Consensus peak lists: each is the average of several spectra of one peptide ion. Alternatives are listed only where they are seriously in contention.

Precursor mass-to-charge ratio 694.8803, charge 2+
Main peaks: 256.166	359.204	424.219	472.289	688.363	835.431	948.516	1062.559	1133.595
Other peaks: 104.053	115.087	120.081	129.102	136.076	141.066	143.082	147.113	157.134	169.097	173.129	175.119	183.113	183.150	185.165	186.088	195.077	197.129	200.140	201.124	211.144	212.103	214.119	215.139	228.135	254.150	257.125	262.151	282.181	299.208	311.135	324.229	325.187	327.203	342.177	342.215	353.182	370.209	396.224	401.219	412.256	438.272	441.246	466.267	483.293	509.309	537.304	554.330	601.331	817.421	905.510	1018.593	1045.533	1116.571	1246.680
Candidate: AALANLFSELPSR
Conf.: very high, 99%
Modifications: none
Monoisotopic mass: 1387.7460 Da
Order not fixed by the main ion series: none
Fragment ions:
835.431  y7
688.363  y6
1062.559  y9
256.166  b3
359.204  y3
1133.595  y10
948.516  y8
472.289  y4
424.219  b5-NH3
211.144  int(LP)
143.082  b2
120.081  immonium F
342.177  y3-NH3
175.119  y1
370.209  int(ALAN)
200.140  int(NL-CO)
601.331  y5
186.088  int(AN)
115.087  a2
327.203  b4
228.135  int(NL)
183.150  int(LP-CO)
817.421  y7-H2O
554.330  b6
441.246  b5
537.304  b6-NH3
1116.571  y10-NH3
1045.533  y9-NH3
1246.680  y11
412.256  int(LANL)
299.208  a4
262.151  y2

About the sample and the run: The sample analysed here came from Escherichia coli. Frag. method: HCD.